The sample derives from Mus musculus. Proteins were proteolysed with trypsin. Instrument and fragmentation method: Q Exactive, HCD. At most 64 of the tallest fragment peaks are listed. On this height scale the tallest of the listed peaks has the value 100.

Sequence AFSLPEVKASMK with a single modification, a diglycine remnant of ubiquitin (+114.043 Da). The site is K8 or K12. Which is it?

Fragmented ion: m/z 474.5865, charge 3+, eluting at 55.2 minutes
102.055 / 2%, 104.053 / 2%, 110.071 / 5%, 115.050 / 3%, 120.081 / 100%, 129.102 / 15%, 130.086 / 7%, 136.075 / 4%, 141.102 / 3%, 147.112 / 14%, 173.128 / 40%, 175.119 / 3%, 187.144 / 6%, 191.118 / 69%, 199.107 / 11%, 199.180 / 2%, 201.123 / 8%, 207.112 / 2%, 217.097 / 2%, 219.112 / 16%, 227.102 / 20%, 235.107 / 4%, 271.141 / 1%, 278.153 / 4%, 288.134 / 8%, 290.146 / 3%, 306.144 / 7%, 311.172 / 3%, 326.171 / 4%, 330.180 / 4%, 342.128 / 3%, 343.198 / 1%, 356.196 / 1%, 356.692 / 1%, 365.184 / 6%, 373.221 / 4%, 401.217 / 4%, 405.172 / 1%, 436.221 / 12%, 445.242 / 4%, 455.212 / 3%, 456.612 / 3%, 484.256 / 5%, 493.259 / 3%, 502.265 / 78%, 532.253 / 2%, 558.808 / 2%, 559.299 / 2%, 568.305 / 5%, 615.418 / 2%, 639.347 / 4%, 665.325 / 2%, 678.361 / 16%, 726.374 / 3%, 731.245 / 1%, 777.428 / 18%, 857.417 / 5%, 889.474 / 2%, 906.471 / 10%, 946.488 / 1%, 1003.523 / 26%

The ions y1 at 147.112, y3 at 365.184 and y4 at 436.221 fit K8 and not K12. With the modification at K8, the peptide reads AFSLPEVK(+114.04)ASMK.

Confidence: firm
Fragment assignments: 102.055 Imm-E, 104.053 Imm-M, 120.081 Imm-F, 129.102 y1-H2O, 130.086 y1-NH3, 147.112 y1, 173.128 SL-CO internal, 191.118 a2, 199.107 PE-CO internal, 201.123 SL internal, 207.112 FS-CO internal, 217.097 FS-H2O internal, 219.112 b2, 227.102 PE internal, 235.107 FS internal, 278.153 y2, 288.134 b3-H2O, 306.144 b3, 326.171 PEV internal, 365.184 y3, 401.217 b4-H2O, 436.221 y4, 445.242 FSLP internal, 493.259 y8-H2O++, 502.265 y8++, 532.253 K(+114.04)ASM internal, 558.808 y9++, 568.305 PEVK(+114.04) internal, 639.347 PEVK(+114.04)A internal, 678.361 y5, 726.374 PEVK(+114.04)AS internal, 777.428 y6, 906.471 y7, 1003.523 y8